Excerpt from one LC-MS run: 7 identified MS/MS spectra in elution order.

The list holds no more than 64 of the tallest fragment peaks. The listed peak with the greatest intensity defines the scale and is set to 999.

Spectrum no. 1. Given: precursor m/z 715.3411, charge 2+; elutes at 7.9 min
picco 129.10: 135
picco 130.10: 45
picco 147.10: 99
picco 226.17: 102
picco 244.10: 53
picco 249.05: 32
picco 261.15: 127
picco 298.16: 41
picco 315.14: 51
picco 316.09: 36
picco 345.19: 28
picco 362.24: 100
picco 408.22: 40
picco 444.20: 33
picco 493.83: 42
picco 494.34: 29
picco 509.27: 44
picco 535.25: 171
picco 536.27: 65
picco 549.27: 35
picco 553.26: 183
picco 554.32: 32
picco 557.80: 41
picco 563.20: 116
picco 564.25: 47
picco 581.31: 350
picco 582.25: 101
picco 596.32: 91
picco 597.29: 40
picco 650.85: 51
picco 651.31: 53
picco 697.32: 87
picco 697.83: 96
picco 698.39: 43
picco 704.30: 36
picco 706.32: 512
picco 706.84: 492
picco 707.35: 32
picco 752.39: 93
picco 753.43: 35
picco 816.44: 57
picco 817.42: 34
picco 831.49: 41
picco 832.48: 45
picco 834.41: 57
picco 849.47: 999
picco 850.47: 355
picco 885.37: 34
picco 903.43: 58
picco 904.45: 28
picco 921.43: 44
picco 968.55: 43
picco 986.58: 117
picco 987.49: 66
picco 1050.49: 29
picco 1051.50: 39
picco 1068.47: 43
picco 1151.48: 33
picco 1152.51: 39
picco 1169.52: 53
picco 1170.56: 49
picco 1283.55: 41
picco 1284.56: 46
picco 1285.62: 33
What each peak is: 147.10: y_1+ | 261.15: y_2+ | 362.24: y_3+ | 509.27: y_4+ | 596.32: y_5+ | 752.39: y_7+ | 849.47: y_8+ | 986.58: y_9+ | 493.83: y_9++ | 557.80: y_10++ | 650.85: y_12++ | 316.09: b_3+ | 444.20: b_4+ | 581.31: b_5+ | 834.41: b_8+ | 921.43: b_9+ | 1068.47: b_10+ | 1169.52: b_11+ | 1283.55: b_12+ | 129.10: y_1-H2O+ | 244.10: y_2-NH3+ | 345.19: y_3-NH3+ | 831.49: y_8-H2O+ | 832.48: y_8-NH3+ | 968.55: y_9-H2O+ | 298.16: b_3-H2O+ | 563.20: b_5-H2O+ | 816.44: b_8-H2O+ | 903.43: b_9-H2O+ | 1050.49: b_10-H2O+ | 1051.50: b_10-NH3+ | 1151.48: b_11-H2O+ | 1152.51: b_11-NH3+ | 553.26: a_5+ | 706.32: precursor-H2O++ | 582.25: b_5+ iso1 | 597.29: y_5+ iso1 | 753.43: y_7+ iso1 | 850.47: y_8+ iso1 | 987.49: y_9+ iso1 | 1170.56: b_11+ iso1
Best candidate: EGEQHPGVSFTNK (0.99)
Calculated mass: 1428.6634 Da | Precursor error: +3.0 ppm | Order not fixed by the main ion series: G2-E3, G7-V8

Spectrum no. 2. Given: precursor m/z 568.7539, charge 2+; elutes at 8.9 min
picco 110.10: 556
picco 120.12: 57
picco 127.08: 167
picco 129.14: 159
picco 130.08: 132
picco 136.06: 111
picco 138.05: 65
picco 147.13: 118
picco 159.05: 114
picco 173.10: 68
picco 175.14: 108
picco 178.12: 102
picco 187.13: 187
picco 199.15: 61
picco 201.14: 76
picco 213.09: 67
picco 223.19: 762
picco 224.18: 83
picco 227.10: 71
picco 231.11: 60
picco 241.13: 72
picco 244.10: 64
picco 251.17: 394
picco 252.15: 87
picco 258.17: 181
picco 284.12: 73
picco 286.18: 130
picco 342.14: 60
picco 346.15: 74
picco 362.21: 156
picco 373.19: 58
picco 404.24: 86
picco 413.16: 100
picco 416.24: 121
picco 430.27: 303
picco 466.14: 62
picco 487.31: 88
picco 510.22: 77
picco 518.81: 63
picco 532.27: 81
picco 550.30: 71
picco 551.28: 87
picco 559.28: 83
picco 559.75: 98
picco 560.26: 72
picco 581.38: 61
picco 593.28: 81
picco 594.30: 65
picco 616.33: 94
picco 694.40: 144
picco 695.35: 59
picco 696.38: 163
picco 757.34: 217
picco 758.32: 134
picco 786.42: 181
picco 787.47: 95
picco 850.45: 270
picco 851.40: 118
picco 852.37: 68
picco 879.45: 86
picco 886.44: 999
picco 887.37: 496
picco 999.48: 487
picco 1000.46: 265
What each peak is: 175.14: y_1+ | 466.14: y_3+ | 757.34: y_5+ | 886.44: y_6+ | 999.48: y_7+ | 251.17: b_2+ | 362.21: b_3-H2O+ | 223.19: a_2+ | 559.75: precursor-H2O++ | 136.06: imm(Y) | 758.32: y_5+ iso1 | 887.37: y_6+ iso1 | 1000.46: y_7+ iso1
Best candidate: HIEYQMC(+57.02)R (0.99)
Calculated mass: 1135.4903 Da | Precursor error: +2.6 ppm | Order not fixed by the main ion series: Y4-Q5, M6-C7

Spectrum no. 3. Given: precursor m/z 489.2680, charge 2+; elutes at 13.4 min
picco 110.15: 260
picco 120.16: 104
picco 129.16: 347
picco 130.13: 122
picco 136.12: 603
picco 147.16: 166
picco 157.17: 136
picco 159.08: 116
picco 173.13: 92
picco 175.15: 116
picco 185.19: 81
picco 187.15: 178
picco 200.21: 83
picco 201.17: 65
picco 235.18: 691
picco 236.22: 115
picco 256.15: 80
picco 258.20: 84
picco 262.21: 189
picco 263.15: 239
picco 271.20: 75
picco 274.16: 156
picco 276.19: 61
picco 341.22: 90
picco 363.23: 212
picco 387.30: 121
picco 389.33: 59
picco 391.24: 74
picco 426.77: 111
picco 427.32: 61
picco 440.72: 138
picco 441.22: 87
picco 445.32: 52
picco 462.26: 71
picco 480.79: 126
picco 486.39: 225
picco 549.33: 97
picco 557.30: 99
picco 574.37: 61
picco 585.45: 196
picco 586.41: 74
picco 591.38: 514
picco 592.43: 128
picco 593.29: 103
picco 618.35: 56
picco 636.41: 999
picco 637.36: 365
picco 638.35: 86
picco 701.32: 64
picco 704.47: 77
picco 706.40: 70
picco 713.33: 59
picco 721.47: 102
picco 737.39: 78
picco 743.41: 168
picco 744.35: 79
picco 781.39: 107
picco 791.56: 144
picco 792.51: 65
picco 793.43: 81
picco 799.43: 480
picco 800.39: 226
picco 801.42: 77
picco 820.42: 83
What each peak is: 175.15: y_1+ | 389.33: y_3+ | 591.38: y_5+ | 704.47: y_6+ | 791.56: y_7+ | 187.15: b_2+ | 274.16: b_3+ | 387.30: b_4+ | 157.17: y_1-H2O+ | 271.20: y_2-NH3+ | 574.37: y_5-NH3+ | 256.15: b_3-H2O+ | 159.08: a_2+ | 592.43: y_5+ iso1 | 792.51: y_7+ iso1
Best candidate: ADSLTTTLR (0.90)
Calculated mass: 976.5189 Da | Precursor error: +2.6 ppm | Order not fixed by the main ion series: A1-D2, T7-L8

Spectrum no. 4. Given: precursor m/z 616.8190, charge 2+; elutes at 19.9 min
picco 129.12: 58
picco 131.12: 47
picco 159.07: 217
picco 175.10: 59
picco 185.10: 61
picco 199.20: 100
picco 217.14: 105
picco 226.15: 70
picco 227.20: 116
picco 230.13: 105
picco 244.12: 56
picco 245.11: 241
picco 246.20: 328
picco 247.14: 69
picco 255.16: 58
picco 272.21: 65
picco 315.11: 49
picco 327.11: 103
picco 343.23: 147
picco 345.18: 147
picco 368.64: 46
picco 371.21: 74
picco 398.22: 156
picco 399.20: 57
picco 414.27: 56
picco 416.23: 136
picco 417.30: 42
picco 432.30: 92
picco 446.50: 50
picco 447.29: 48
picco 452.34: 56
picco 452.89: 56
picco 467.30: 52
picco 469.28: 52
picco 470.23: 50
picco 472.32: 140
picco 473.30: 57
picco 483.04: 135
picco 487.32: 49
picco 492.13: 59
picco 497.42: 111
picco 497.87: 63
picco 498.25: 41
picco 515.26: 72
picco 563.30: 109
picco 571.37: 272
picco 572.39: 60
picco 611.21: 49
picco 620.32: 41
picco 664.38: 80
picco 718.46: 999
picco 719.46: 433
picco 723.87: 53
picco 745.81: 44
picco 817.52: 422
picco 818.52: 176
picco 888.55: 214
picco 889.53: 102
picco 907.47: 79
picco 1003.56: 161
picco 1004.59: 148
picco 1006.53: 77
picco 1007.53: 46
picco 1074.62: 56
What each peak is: 175.10: y_1+ | 272.21: y_2+ | 343.23: y_3+ | 472.32: y_4+ | 571.37: y_5+ | 718.46: y_6+ | 817.52: y_7+ | 888.55: y_8+ | 1003.56: y_9+ | 1074.62: y_10+ | 159.07: b_2+ | 230.13: b_3+ | 345.18: b_4+ | 416.23: b_5+ | 515.26: b_6+ | 255.16: y_2-NH3+ | 327.11: b_4-H2O+ | 398.22: b_5-H2O+ | 131.12: a_2+ | 487.32: a_6+ | 417.30: b_5+ iso1 | 473.30: y_4+ iso1 | 572.39: y_5+ iso1 | 719.46: y_6+ iso1 | 818.52: y_7+ iso1 | 889.53: y_8+ iso1
Best candidate: TGADAVFVEAPR (0.99)
Calculated mass: 1231.6197 Da | Precursor error: +3.0 ppm | Order not fixed by the main ion series: T1-G2

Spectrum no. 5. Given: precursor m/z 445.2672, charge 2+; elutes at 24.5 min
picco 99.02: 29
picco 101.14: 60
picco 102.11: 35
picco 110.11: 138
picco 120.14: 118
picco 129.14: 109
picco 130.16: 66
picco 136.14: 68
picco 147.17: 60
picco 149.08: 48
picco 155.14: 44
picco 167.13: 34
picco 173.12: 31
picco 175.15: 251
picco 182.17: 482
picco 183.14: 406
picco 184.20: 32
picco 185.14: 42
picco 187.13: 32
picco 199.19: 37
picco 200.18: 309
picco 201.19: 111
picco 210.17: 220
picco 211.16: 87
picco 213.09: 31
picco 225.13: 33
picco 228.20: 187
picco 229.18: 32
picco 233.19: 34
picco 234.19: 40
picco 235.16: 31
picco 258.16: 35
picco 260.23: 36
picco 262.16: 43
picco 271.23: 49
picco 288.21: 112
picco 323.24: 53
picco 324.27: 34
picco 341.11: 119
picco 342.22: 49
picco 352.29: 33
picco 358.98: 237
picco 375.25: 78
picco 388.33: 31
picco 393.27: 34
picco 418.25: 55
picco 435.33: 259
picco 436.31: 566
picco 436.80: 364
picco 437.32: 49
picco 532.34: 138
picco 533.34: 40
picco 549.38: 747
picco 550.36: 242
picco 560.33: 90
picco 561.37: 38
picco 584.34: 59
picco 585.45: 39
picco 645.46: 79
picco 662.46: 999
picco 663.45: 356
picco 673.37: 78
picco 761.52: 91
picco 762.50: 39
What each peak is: 175.15: y_1+ | 288.21: y_2+ | 435.33: y_3+ | 549.38: y_4+ | 662.46: y_5+ | 761.52: y_6+ | 228.20: b_2+ | 271.23: y_2-NH3+ | 418.25: y_3-NH3+ | 532.34: y_4-NH3+ | 645.46: y_5-NH3+ | 210.17: b_2-H2O+ | 323.24: b_3-H2O+ | 584.34: b_5-H2O+ | 101.14: a_1+ | 200.18: a_2+ | 436.31: precursor-H2O++ | 120.14: imm(F) | 533.34: y_4-NH3+ iso1 | 550.36: y_4+ iso1 | 663.45: y_5+ iso1 | 762.50: y_6+ iso1
Best candidate: QVINFIR (0.99)
Calculated mass: 888.5181 Da | Precursor error: +1.9 ppm | Order not fixed by the main ion series: none

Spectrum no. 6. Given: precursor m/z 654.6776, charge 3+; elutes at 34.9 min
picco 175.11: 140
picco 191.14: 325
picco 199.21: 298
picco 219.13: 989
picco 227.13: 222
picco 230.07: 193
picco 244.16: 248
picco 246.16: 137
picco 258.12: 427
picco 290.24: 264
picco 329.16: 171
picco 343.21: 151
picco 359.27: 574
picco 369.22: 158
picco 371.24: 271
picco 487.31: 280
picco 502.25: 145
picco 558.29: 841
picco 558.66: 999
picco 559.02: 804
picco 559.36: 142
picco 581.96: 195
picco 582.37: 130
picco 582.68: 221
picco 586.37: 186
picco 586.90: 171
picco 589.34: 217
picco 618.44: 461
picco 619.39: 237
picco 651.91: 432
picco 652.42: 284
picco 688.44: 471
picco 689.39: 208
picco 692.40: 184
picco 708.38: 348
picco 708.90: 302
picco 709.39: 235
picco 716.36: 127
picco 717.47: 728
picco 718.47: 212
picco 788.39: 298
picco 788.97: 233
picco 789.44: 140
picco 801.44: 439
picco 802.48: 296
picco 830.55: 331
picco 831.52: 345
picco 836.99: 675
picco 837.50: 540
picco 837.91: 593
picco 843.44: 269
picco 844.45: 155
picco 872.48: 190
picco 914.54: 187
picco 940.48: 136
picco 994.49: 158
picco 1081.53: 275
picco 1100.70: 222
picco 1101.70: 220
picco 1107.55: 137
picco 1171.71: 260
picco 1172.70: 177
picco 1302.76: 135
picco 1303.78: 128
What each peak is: 175.11: y_1+ | 359.27: y_3+ | 487.31: y_4+ | 618.44: y_5+ | 717.47: y_6+ | 830.55: y_7+ | 1100.70: y_10+ | 1171.71: y_11+ | 586.37: y_11++ | 1302.76: y_12+ | 651.91: y_12++ | 708.38: y_13++ | 788.39: y_14++ | 836.99: y_15++ | 558.66: y_15+++ | 872.48: y_16++ | 582.37: y_16+++ | 219.13: b_2+ | 290.24: b_3+ | 369.22: b_4-H2O+ | 191.14: a_2+ | 244.16: y_2-H2O+ or y_4++ | 619.39: y_5+ iso1 | 718.47: y_6+ iso1 | 1172.70: y_11+ iso1 | 1303.78: y_12+ iso1
Best candidate: FAAPC(+57.02)LMAGNVIVMKPSR (0.99)
Calculated mass: 1961.0049 Da | Precursor error: +3.1 ppm | Order not fixed by the main ion series: F1-A2, G9-V11, P16-S17

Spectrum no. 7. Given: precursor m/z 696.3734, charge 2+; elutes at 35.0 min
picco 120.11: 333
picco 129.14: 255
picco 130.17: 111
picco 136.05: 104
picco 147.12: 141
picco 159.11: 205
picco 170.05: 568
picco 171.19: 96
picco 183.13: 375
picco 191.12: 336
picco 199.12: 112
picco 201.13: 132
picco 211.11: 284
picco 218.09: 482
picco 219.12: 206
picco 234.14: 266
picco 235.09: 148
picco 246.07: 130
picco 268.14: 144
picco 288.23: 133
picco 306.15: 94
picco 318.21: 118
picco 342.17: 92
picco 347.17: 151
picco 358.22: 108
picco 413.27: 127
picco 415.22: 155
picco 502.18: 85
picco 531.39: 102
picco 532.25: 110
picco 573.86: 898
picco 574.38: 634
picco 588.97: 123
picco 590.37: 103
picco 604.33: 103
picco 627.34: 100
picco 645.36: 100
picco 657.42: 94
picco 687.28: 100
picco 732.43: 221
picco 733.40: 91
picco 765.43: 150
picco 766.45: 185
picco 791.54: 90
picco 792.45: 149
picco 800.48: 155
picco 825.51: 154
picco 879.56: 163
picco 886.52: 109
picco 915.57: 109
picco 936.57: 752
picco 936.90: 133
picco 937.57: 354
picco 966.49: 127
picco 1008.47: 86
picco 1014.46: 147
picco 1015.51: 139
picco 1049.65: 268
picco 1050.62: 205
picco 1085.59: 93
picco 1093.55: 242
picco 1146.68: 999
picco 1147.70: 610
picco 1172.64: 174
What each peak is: 147.12: y_1+ | 234.14: y_2+ | 347.17: y_3+ | 645.36: y_6+ | 732.43: y_7+ | 879.56: y_8+ | 936.57: y_9+ | 1049.65: y_10+ | 1146.68: y_11+ | 573.86: y_11++ | 246.07: b_2+ | 129.14: y_1-H2O+ | 218.09: a_2+ | 687.28: precursor-H2O++ | 120.11: imm(F) | 733.40: y_7+ iso1 | 1050.62: y_10+ iso1 | 1147.70: y_11+ iso1
Best candidate: NMPLGFSQGILSK (0.99)
Calculated mass: 1390.7279 Da | Precursor error: +3.1 ppm | Order not fixed by the main ion series: N1-M2, Q8-I10

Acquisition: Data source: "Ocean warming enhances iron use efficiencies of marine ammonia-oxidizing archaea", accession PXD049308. This sample is of Nitrosopumilus maritimus SCM1 origin. The study asks how growth temperature and iron availability interact to shape iron requirements and iron use efficiency in the marine ammonia-oxidizing archaeon Nitrosopumilus maritimus SCM1. Cultures were grown at 23, 27 and 32 °C under low-iron (250 nM) and high-iron (1.25 µM) conditions, and whole-cell proteomes were compared. Sample details: strain: SCM1; material: whole cells; medium: trace metal clean medium with 1 mM ammonia. Protease used: trypsin. MS instrument: Orbitrap Fusion. Fragment tolerance: 0.5 m/z.